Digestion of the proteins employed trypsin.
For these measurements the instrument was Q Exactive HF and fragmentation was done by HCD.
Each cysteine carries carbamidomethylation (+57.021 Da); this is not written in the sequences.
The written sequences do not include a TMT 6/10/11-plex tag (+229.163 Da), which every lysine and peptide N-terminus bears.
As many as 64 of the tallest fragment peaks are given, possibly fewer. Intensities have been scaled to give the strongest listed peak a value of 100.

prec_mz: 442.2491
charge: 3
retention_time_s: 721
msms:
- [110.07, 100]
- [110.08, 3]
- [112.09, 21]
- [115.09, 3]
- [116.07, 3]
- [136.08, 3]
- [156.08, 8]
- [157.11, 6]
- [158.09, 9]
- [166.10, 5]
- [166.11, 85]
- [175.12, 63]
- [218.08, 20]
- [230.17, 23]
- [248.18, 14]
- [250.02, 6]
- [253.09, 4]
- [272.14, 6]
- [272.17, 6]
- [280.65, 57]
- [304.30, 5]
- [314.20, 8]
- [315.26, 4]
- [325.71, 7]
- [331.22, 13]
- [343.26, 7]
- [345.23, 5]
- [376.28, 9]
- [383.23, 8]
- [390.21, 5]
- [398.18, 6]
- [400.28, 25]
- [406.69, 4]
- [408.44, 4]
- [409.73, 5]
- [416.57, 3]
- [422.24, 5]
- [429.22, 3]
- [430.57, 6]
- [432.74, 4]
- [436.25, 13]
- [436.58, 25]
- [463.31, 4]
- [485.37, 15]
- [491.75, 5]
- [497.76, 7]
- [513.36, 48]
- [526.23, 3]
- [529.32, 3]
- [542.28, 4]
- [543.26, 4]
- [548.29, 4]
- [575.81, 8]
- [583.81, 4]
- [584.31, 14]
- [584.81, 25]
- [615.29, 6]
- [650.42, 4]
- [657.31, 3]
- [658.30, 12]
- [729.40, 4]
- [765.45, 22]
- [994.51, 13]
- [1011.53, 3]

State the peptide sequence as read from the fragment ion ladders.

The neutral mass is 1323.725 Da for the 3+ precursor at m/z 442.2491.

b series from the N-terminal end, starting value H+ (1.007):
b1 343.26: +342.25 = L/I with the terminal +229.16
b2 400.28: +57.02 = G
b3 513.36: +113.08 = L/I
b4 650.42: +137.06 = H
b5 765.45: +115.03 = D
b7 994.51: +229.06 = possibly D + N (order not shown)
Gap from the last b ion to MH+ - H2O: 312.21 = possibly R + R

The steps fix LGLHD<229.06><312.21>, where a mass stands for residues that they leave open. Mass does not tell L from I, so L stands for either.

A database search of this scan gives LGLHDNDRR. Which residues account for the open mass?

229.06 = ND (calculated 229.070)
312.21 = RR (calculated 312.202)
The peptide's calculated mass is 1323.721 Da.

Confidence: 99%
Explained peaks: imm. H at 110.07, imm. R-NH3 at 112.09, y1-H2O+ at 157.11, y1-NH3+ at 158.09, y2++ at 166.11, y1+ at 175.12, tag ion at 230.17, HD internal at 253.09, y4-NH3++ at 272.14, y4++ at 280.65, y2-NH3+ at 314.20, a1+ at 315.26, b4++ at 325.71, y2+ at 331.22, b1+ at 343.26, b5++ at 383.23, y6-NH3++ at 398.18, b2+ at 400.28, y6++ at 406.69, y3-NH3+ at 429.22, precursor-H2O+++ at 436.25, precursor-NH3+++ at 436.58, a3+ at 485.37, y8++ at 491.75, b7++ at 497.76, b3+ at 513.36, y4-H2O+ at 542.28, y4-NH3+ at 543.26, b8++ at 575.81, b4+ at 650.42, y5-H2O+ at 657.31, y5-NH3+ at 658.30, b5+ at 765.45, b7+ at 994.51